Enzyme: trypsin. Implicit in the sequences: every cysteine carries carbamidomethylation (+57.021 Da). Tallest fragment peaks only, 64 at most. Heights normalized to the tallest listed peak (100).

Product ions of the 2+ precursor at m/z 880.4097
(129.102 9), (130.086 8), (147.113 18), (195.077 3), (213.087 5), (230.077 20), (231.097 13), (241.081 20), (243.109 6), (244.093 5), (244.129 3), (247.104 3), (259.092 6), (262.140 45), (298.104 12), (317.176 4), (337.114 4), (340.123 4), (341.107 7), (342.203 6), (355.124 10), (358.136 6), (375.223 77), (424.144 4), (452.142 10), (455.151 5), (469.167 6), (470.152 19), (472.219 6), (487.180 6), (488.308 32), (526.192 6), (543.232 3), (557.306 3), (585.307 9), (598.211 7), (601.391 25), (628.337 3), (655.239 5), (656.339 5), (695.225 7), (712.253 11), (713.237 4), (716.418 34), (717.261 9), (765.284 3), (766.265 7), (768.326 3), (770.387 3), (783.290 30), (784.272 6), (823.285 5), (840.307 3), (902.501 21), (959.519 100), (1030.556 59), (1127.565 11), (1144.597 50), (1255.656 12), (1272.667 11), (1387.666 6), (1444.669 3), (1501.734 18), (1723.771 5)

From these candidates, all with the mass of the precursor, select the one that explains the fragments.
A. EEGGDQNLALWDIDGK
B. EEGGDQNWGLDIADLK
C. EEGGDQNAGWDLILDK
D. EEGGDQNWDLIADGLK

Option: C; peptide: EEGGDQNAGWDLILDK. Ion types: b and y; matched: 7 for A, 8 for B, 13 for C and 7 for D.

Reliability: confident, 99%
Ion assignments:
mz,ion
147.113,y1
262.140,y2
375.223,y3
488.308,y4
601.391,y5
716.418,y6
902.501,y7
959.519,y8
1030.556,y9
1144.597,y10
1272.667,y11
1501.734,y14
259.092,b2
129.102,y1-H2O
130.086,y1-NH3
244.129,y2-H2O
1127.565,y10-NH3
241.081,b2-H2O
298.104,b3-H2O
355.124,b4-H2O
470.152,b5-H2O
598.211,b6-H2O
712.253,b7-H2O
713.237,b7-NH3
783.290,b8-H2O
784.272,b8-NH3
840.307,b9-H2O
231.097,a2
230.077,int(GGD)
243.109,int(QN)
244.093,int(DQ)
342.203,int(DLI)
358.136,int(DQN)
472.219,int(GWDL)